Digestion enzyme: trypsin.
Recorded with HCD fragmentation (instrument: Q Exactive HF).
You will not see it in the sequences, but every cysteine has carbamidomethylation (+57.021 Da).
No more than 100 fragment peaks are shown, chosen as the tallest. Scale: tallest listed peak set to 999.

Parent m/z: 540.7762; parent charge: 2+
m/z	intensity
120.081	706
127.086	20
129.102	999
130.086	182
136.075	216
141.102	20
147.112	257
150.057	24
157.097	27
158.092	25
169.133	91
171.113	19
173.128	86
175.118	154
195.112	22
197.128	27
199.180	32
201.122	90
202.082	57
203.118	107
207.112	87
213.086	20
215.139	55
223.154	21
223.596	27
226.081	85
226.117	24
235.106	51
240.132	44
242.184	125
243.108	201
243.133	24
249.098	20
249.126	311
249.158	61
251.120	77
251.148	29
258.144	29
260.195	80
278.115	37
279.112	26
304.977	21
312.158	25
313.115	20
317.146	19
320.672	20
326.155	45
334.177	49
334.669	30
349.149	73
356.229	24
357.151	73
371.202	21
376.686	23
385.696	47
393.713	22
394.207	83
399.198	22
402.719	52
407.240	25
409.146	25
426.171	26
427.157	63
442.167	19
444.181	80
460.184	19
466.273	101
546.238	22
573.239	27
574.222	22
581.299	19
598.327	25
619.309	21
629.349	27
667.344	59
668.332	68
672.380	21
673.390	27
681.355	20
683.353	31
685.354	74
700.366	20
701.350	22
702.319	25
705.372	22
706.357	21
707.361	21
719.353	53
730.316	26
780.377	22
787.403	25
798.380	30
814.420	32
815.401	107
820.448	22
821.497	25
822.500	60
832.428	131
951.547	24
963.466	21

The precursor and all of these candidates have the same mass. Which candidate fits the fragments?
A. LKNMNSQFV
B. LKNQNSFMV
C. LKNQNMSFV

LKNQNSFMV, candidate B. Matched b and y ions per candidate: 3 for A, 7 for B and 4 for C.

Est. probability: 99%
Explained peaks: {"F immonium": 120.08, "y2": 249.13, "b7": 832.43, "b2": 242.18, "b7-NH3": 815.40, "b4-H2O": 466.27, "internal-NQNS": 444.18, "b6": 685.35, "internal-NSF": 349.15, "internal-NQN": 357.15, "b6-NH3": 668.33, "b6-H2O": 667.34, "b6-H2O 2+": 334.18, "b7-H2O": 814.42, "b6-NH3 2+": 334.67, "b5": 598.33, "b3": 356.23, "internal-KNQ": 371.20, "b8": 963.47, "b5-NH3": 581.30}